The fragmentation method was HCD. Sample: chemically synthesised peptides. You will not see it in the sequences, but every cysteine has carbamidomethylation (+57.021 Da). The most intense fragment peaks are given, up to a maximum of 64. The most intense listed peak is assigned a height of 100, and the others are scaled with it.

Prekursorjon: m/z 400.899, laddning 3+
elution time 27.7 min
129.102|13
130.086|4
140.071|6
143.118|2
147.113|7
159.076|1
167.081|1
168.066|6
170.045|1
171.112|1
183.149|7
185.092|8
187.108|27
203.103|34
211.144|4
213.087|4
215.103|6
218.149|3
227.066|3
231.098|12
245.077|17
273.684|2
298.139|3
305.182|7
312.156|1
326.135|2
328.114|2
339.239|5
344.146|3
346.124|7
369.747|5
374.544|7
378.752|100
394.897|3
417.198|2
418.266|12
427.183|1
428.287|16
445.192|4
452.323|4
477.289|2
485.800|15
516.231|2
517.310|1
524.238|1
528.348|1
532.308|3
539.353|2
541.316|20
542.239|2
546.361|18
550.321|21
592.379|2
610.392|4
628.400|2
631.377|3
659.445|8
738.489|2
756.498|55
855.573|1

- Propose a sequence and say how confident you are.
  TEDVPIKISAK
Reliability: 0.99
Other possibilities: n/a

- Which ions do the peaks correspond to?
  147.11 -> y1, 218.15 -> y2, 305.18 -> y3, 418.27 -> y4, 546.36 -> y5, 273.68 -> y5++, 659.45 -> y6, 756.50 -> y7, 378.75 -> y7++, 855.57 -> y8, 428.29 -> y8++, 485.80 -> y9++, 550.32 -> y10++, 231.10 -> b2, 346.12 -> b3, 445.19 -> b4, 129.10 -> y1-H2O, 130.09 -> y1-NH3, 528.35 -> y5-H2O, 738.49 -> y7-H2O, 369.75 -> y7-H2O++, 477.29 -> y9-NH3++, 541.32 -> y10-H2O++, 213.09 -> b2-H2O, 328.11 -> b3-H2O, 427.18 -> b4-H2O, 524.24 -> b5-H2O, 203.10 -> a2, 417.20 -> a4, 394.90 -> prec-H2O+++, 159.08 -> internal SA, 183.15 -> internal PI-CO, 187.11 -> internal DV-CO, 211.14 -> internal PI, 215.10 -> internal DV, 227.07 -> internal ED-H2O, 245.08 -> internal ED, 312.16 -> internal DVP, 326.14 -> internal EDV-H2O, 339.24 -> internal PIK, 344.15 -> internal EDV, 452.32 -> internal PIKI, 539.35 -> internal PIKIS, 610.39 -> internal PIKISA

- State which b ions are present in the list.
  b2, b3 and b4.

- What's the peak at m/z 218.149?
  m/z 218.149 is labelled y2, which refers to the last 2 residues (AK), charge 1+.